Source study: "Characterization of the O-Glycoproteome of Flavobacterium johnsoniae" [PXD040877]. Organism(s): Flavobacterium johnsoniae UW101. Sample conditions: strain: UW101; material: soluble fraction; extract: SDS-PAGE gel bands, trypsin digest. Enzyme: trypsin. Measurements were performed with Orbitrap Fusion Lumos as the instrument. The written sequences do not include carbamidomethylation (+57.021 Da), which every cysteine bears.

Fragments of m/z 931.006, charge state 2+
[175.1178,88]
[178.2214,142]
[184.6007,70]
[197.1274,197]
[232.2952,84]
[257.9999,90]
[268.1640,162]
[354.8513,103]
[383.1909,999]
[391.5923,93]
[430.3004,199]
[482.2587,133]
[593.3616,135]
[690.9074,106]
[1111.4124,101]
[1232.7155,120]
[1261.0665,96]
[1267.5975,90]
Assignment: (+26.02)-IGADVM(+15.99)TGPLSAIYGLLK [low, 40%]
Ions assigned:
[175.1178,88] [unknown]
[178.2214,142] [unknown]
[184.6007,70] [unknown]
[197.1274,197] [b2]
[232.2952,84] [unknown]
[257.9999,90] [unknown]
[268.1640,162] [b3]
[354.8513,103] [unknown]
[383.1909,999] [b4]
[391.5923,93] [unknown]
[430.3004,199] [y4]
[482.2587,133] [b5]
[593.3616,135] [y5]
[690.9074,106] [unknown]
[1111.4124,101] [unknown]
[1232.7155,120] [y12]
[1261.0665,96] [unknown]
[1267.5975,90] [unknown]